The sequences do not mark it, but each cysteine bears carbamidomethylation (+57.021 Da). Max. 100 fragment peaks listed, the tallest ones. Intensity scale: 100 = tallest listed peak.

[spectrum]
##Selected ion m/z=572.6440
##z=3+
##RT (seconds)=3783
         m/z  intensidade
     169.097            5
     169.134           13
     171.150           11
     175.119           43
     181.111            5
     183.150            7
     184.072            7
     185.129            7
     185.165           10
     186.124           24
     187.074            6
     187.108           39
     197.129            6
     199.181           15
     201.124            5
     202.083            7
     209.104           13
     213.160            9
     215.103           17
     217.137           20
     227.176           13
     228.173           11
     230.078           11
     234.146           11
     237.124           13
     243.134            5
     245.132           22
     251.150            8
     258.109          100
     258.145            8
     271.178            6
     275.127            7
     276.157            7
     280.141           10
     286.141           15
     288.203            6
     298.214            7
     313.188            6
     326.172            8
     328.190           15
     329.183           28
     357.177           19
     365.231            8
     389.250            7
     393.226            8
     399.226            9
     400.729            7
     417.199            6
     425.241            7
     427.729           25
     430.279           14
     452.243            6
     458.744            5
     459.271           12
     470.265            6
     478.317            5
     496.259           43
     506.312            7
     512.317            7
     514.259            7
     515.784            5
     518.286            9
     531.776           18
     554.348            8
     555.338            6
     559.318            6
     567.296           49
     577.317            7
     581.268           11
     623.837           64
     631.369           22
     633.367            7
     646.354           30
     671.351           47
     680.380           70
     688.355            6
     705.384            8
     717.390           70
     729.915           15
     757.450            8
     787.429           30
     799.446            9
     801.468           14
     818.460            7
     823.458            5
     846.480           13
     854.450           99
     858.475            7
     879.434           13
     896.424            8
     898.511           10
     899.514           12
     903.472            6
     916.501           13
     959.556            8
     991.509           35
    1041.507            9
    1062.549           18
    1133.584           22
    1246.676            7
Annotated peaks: 175.119 y1 +R, 288.203 y2 +L, 430.279 y4 +AA, 559.318 y5 +E, 646.354 y6 +S, 717.390 y7 +A, 854.450 y8 +H, 427.729 y8++, 991.509 y9 +H, 496.259 y9++, 1062.549 y10 +A, 531.776 y10++, 1133.584 y11 +A, 567.296 y11++, 1246.676 y12 +L, 623.837 y12++, 680.380 y13++ +L, 729.915 y14++ +V, 787.429 y15++ +D, 258.109 b3 +AAD, 357.177 b4 +V, 470.265 b5 +L, 271.178 y2-NH3, 329.183 a4, 181.111 internal AH-CO, 185.129 internal LA, 185.165 internal VL-CO, 187.074 internal AD, 187.108 internal DV-CO, 199.181 internal LL-CO, 209.104 internal AH, 213.160 internal VL, 215.103 internal DV, 227.176 internal LL, 275.127 internal HH, 280.141 internal AAH, 286.141 internal ADV, 298.214 internal LLA, 328.190 internal DVL, 393.226 internal LAAH, 399.226 internal ADVL, 417.199 internal AAHH
Call: AADVLLAAHHASEAALR
Estimated probability: 99%
Next best: n/a
Modifications: none | Formula: C74H122N24O23 | Bond coverage: 14 of 16 | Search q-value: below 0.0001 | Protein's organism: Bombyx mori | Residues the ladder does not order: none

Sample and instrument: This sample is of Bombyx mori origin. Conditions of this sample: material: whole animal; time: pupa, day 3 post-pupation; stage: pupa. Protein digestion was performed with trypsin. Instrument: Orbitrap Exploris 480, HCD.